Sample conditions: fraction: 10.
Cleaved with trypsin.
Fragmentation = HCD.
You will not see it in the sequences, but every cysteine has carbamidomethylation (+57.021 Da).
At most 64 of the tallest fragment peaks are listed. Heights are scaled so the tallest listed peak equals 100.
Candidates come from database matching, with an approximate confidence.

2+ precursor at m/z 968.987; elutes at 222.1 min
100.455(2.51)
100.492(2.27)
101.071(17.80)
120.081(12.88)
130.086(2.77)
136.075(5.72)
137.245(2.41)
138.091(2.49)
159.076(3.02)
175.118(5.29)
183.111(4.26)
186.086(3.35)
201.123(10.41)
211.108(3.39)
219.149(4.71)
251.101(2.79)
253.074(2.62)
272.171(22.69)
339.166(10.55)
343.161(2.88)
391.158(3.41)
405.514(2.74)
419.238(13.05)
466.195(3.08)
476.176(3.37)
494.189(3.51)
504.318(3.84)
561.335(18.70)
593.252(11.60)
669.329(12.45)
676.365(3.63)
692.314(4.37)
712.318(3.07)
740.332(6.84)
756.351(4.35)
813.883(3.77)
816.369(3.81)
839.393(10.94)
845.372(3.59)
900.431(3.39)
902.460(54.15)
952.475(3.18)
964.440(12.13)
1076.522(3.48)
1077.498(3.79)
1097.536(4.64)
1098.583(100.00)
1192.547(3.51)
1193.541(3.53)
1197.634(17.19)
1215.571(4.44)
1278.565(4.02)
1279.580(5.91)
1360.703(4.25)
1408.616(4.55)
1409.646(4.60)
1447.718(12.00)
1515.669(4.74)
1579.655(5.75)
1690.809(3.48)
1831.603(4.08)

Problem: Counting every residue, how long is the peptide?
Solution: The peptide is 18 residues long.

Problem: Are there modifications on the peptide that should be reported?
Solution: Yes, it is modified: deamidation on N3.

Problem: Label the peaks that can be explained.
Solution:
* 504.318 = y4
* 561.335 = y5
* 676.365 = y6
* 902.460 = y8
* 1098.583 = y10
* 1197.634 = y11
* 1360.703 = y12
* 1447.718 = y13
* 1690.809 = y16
* 740.332 = b7
* 839.393 = b8
* 130.086 = y1-NH3
* 219.149 = a2
* 159.076 = AS internal
* 251.101 = SY internal
* 391.158 = FN(+0.98)GA internal
* 120.081 = immonium F
* 136.075 = immonium Y

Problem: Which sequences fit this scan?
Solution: VFN(+0.98)GASYVPVPEDGPFLK
Certainty: 0.99

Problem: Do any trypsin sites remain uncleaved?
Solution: No site was missed.

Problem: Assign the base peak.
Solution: The peak at m/z 1098.583 belongs to y10, i.e. the last 10 residues (PVPEDGPFLK), charge 1+.

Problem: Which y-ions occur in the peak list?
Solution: y4, y5, y6, y8, y10, y11, y12, y13 and y16.